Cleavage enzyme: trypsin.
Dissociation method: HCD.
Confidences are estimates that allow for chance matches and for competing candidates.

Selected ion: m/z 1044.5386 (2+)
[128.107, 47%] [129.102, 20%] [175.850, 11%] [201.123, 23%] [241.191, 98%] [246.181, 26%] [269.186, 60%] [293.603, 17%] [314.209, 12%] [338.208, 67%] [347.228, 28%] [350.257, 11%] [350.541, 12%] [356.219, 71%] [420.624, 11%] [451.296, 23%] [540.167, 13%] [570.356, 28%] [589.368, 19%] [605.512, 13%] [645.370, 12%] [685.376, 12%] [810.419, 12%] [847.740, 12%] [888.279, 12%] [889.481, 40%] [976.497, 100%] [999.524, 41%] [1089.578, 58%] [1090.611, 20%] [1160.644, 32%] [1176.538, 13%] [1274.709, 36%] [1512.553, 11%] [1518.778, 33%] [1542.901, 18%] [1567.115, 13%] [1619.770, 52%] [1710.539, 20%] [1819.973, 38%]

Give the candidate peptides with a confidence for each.
[Acetyl]-LISLTDENALSGNEELTVK
Estimated confidence: very strong

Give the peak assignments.
128.107: a1+; 129.102: y1-H2O+; 201.123: internal IS; 241.191: a2+; 246.181: y2+; 269.186: b2+; 314.209: internal ISL; 338.208: b3-H2O+; 347.228: y3+; 356.219: b3+; 451.296: b4-H2O+; 570.356: b5+; 685.376: b6+; 976.497: y9+; 1089.578: y10+; 1619.770: y15+

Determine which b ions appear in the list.
b2, b3, b5 and b6.

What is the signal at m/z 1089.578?
You are looking at y10+ at m/z 1089.578, which corresponds to the last 10 residues (LSGNEELTVK), charge 1+.

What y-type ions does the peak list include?
y2, y3, y9, y10 and y15.